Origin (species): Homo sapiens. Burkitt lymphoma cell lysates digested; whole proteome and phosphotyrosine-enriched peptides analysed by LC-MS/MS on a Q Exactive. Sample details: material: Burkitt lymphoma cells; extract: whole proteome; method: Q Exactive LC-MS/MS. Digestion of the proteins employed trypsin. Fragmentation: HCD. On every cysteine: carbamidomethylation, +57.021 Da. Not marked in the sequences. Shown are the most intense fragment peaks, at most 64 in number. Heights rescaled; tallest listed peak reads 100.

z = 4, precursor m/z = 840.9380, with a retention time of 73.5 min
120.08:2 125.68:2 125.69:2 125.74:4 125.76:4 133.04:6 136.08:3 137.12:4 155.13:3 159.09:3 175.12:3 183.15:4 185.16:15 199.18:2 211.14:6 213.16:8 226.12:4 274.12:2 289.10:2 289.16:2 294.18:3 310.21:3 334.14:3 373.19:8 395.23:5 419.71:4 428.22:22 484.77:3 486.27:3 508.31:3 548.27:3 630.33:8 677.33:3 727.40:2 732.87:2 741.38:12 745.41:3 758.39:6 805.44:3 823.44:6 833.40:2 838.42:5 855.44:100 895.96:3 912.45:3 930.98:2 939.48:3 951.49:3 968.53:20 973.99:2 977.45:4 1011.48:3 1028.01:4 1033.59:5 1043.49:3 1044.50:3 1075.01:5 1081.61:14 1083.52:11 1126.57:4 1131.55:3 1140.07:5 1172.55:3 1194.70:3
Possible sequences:
1. VICILSHPIKNTNDANSCQIIIPQNQVNR at M+1 (90%)
Bonds covered: 15 of 28 | Organism: Homo sapiens
Labelled peaks: 133.04 -> Imm-C(cam) | 175.12 -> y1 | 183.15 -> int(PI-28) | 185.16 -> a2 | 211.14 -> int(PI) | 213.16 -> b2 | 226.12 -> int(PQ) | 274.12 -> int(IC) | 289.10 -> int(CQ) | 289.16 -> y2 | 373.19 -> b3 | 419.71 -> y7-17^2+ | 428.22 -> y7^2+ | 484.77 -> y8^2+ | 486.27 -> b4 | 630.33 -> y5 | 758.39 -> y6 | 805.44 -> b7-18 | 823.44 -> b7 | 838.42 -> y7-17 | 855.44 -> y7 | 895.96 -> b16^2+ | 939.48 -> b17^2+ | 951.49 -> y8-17 | 968.53 -> y8 | 1033.59 -> b9 | 1075.01 -> b19-17^2+ | 1081.61 -> y9 | 1083.52 -> b19^2+ | 1131.55 -> b20-17^2+ | 1140.07 -> b20^2+ | 1194.70 -> y10